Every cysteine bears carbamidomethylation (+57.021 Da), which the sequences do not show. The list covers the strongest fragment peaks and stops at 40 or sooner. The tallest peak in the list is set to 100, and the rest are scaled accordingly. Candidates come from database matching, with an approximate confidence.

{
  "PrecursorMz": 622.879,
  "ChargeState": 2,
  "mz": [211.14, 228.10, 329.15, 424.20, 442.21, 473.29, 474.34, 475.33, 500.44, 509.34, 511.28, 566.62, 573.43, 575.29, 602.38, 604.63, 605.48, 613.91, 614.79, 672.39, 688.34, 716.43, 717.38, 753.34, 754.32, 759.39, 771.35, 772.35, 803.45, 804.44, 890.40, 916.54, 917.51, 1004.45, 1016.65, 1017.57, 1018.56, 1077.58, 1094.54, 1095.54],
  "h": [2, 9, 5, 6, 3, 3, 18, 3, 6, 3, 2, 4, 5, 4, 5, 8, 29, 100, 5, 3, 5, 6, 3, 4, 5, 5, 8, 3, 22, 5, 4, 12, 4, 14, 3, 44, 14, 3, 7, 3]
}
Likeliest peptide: VQTLSNQPLLK[Label:2H(4)] [99%]
Intensity explained: 77%
Bond coverage: 8 of 10
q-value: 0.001
From protein: Cell cycle and apoptosis regulator protein 2 (CCAR2, Q8N163)
Protein positions: 113-123
Taxon: Homo sapiens
Interpreted peaks:
211.14,b2-NH3
228.10,b2
329.15,b3
424.20,b4-H2O
442.21,b4
474.34,y4
475.33,y4 M+1
509.34,y9(2+)
511.28,b5-H2O
573.43,y10(2+)
602.38,y5
613.91,p-H2O(2+)
716.43,y6
717.38,y6 M+1
753.34,b7-H2O
754.32,b7-NH3
771.35,b7
772.35,b7 M+1
803.45,y7
804.44,y7 M+1
916.54,y8
917.51,y8 M+1
1017.57,y9
1018.56,y9 M+1
1077.58,b10-NH3
1094.54,b10
1095.54,b10 M+1

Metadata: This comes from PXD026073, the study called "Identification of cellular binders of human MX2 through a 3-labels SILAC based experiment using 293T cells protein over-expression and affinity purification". Origin (species): Homo sapiens. Recorded for this sample: strain: 293T; material: cell lysate; extract: streptavidin affinity purification. The sample was digested using trypsin. Recorded on LTQ Orbitrap Velos. The fragment scans are low resolution (about ±0.5 m/z).